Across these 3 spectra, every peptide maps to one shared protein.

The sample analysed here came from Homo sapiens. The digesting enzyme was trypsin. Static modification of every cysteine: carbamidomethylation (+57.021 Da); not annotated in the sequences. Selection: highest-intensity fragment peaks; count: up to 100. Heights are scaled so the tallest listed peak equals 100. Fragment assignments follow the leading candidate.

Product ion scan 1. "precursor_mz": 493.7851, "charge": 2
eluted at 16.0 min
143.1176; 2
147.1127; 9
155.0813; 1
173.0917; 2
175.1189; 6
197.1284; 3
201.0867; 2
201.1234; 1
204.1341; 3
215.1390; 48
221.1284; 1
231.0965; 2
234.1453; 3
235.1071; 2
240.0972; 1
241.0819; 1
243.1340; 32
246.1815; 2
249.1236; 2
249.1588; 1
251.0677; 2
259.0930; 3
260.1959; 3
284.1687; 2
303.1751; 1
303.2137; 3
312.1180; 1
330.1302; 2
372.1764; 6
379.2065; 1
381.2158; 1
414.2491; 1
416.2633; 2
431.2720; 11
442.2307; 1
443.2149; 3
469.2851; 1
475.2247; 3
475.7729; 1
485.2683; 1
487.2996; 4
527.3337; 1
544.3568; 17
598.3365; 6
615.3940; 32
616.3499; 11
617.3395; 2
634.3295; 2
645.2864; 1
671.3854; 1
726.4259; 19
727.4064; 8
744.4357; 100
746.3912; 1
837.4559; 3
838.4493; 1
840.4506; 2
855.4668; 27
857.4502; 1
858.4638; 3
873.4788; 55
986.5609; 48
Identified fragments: 744.4357 y6, 873.4788 y7, 215.1390 a2, 986.5609 prec, 615.3940 y5, 243.1340 b2, 855.4668 y7-H2O, 726.4259 y6-H2O, 544.3568 y4, 431.2720 y3, 147.1127 y1, 727.4064 y6-NH3, 372.1764 b3, 443.2149 b4, 303.2137 y2, 259.0930 internal EE, 201.0867 internal EA, 231.0965 internal EE-CO, 840.4506 b7, 173.0917 internal EA-CO, 330.1302 internal EEA, 241.0819 internal EE-H2O, 485.2683 prec-NH3++, 414.2491 y3-NH3, 527.3337 y4-NH3, 312.1180 internal EEA-H2O, 442.2307 internal EALQ, 469.2851 internal ALQR
Suggested sequence: LEEALQRK
Estimated probability: 99%

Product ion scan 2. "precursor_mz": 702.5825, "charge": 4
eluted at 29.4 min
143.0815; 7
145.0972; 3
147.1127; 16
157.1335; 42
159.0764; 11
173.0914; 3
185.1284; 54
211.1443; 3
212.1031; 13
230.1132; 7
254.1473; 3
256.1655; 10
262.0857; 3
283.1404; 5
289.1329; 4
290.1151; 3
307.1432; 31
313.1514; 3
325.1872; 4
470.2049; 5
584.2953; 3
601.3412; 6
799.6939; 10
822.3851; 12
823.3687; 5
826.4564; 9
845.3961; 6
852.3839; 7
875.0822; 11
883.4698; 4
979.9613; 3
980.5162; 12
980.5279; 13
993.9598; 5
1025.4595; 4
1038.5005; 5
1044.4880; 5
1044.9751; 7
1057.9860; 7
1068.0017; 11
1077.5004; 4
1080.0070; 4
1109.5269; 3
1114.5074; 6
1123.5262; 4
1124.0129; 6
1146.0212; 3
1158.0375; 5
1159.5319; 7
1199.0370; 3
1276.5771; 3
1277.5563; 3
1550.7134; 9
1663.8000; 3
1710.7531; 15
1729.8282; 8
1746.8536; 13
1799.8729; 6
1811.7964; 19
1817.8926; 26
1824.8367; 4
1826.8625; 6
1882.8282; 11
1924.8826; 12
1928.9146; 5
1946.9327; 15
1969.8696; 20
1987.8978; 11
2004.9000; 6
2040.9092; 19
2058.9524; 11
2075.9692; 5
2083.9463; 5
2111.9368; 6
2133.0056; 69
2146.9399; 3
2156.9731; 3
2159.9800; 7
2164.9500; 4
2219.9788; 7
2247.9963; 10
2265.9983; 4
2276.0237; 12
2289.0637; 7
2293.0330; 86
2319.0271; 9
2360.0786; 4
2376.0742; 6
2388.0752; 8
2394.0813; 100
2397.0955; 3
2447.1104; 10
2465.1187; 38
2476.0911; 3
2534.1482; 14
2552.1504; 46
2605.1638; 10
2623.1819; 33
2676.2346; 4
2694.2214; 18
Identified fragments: 2394.0813 y21, 2293.0330 y20, 2133.0056 y19, 185.1284 b2, 2552.1504 y23, 157.1335 a2, 2465.1187 y22, 2623.1819 y24, 307.1432 y2, 1817.8926 y16, 2694.2214 y25, 147.1127 y1, 1946.9327 y17, 2534.1482 y23-H2O, 1746.8536 y15, 212.1031 internal AAS-H2O, 822.3851 y22+++, 2276.0237 y20-NH3, 159.0764 internal AS, 2058.9524 y18-NH3, 2605.1638 y24-H2O, 2447.1104 y22-H2O, 256.1655 b3, 1729.8282 y15-NH3, 143.0815 internal AA, 230.1132 internal AAS, 2376.0742 y21-H2O, 1799.8729 y16-H2O, 470.2049 y3, 1038.5005 y18++, 1928.9146 y17-H2O, 2075.9692 y18, 289.1329 y2-H2O, 325.1872 b4-H2O, 1025.4595 y8, 2676.2346 y25-H2O, 1276.5771 y23++, 145.0972 internal AT-CO, 290.1151 y2-NH3, 262.0857 internal TC, 173.0914 internal AT
Suggested sequence: IAASATCGEEAPARGSPRPTEDLYCK
Estimated probability: 99%

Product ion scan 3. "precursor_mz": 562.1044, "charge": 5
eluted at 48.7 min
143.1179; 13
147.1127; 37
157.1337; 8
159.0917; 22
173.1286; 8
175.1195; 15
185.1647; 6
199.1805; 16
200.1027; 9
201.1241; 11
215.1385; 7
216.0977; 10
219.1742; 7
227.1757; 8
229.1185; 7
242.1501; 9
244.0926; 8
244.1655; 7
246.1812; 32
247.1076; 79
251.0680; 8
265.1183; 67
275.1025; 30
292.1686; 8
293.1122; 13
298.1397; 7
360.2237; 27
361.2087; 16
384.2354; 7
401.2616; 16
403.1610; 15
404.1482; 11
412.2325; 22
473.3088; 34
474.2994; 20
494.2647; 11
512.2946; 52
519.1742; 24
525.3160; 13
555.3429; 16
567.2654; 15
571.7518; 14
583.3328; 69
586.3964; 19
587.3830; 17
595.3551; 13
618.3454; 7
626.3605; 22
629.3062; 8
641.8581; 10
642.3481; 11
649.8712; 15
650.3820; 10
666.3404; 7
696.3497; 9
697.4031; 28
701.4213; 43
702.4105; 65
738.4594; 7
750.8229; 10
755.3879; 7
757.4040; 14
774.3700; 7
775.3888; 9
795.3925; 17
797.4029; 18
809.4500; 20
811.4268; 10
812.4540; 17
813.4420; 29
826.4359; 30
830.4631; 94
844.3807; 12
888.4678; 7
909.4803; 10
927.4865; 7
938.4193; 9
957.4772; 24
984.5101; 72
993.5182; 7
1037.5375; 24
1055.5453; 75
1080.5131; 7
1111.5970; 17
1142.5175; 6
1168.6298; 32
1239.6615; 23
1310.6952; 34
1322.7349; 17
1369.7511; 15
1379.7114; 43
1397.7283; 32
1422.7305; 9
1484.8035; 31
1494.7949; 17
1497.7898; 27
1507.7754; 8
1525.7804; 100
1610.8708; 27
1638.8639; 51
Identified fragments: 1525.7804 b15, 1055.5453 y11, 984.5101 y10, 583.3328 b6, 512.2946 b5, 1638.8639 b16, 1379.7114 b14-H2O, 147.1127 y1, 1310.6952 b13, 1397.7283 b14, 1168.6298 y12, 826.4359 y8, 697.4031 y7, 1497.7898 a15, 1610.8708 a16, 1037.5375 y11-H2O, 1239.6615 b12, 626.3605 y6, 412.2325 y4, 1111.5970 b11, 361.2087 b8-H2O++, 525.3160 y5, 201.1241 y2-NH3, 909.4803 y9-H2O, 811.4268 b16-NH3++, 242.1501 internal LAG, 292.1686 b6++, 1507.7754 b15-H2O, 927.4865 y9, 384.2354 b4
Suggested sequence: RLGGQAVGTRDQASQLLAGTEATLGHAK
Estimated probability: 99%

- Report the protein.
  Laminin subunit alpha-5 (LAMA5, O15230).